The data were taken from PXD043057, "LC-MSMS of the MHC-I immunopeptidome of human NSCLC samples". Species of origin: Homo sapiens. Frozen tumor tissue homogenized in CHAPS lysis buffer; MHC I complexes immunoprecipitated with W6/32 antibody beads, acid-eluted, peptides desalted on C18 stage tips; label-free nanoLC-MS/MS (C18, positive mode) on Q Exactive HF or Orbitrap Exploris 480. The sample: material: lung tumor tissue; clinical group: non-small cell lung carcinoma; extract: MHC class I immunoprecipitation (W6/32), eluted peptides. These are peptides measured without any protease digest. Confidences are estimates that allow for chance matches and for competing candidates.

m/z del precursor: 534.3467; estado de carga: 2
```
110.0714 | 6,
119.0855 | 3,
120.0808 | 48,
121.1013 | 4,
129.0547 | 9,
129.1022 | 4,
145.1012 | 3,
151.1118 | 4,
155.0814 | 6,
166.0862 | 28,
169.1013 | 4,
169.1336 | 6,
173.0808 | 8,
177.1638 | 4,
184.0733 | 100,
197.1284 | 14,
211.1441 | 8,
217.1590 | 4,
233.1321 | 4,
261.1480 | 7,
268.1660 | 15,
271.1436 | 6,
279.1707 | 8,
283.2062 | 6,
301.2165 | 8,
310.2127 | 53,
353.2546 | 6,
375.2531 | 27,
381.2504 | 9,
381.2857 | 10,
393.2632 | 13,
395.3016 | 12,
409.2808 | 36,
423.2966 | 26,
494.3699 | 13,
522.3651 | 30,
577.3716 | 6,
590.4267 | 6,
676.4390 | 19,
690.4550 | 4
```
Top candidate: IPVLVPGIIF - secure
Modified residues: none
Elemental formula: C55H90N10O11
Matched intensity: 52%
Bonds covered: 7 of 9
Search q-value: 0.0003
Source protein: Cullin-associated NEDD8-dissociated protein 1 (CAND1, Q86VP6)
Protein's organism: Homo sapiens
Measured neutral mass: 1066.679 Da
Residues the ladder does not order: I1-P2, P6-G7
Identified fragments: 310.2127 (b(3)+) | 120.0808 (F immonium) | 409.2808 (int PVLV) | 522.3651 (b(5)+) | 166.0862 (y(1)+) | 423.2966 (b(4)+) | 676.4390 (b(7)+) | 268.1660 (int PGI) | 494.3699 (a(5)+) | 395.3016 (a(4)+) | 381.2504 (int PGII) | 211.1441 (b(2)+) | 279.1707 (y(2)+)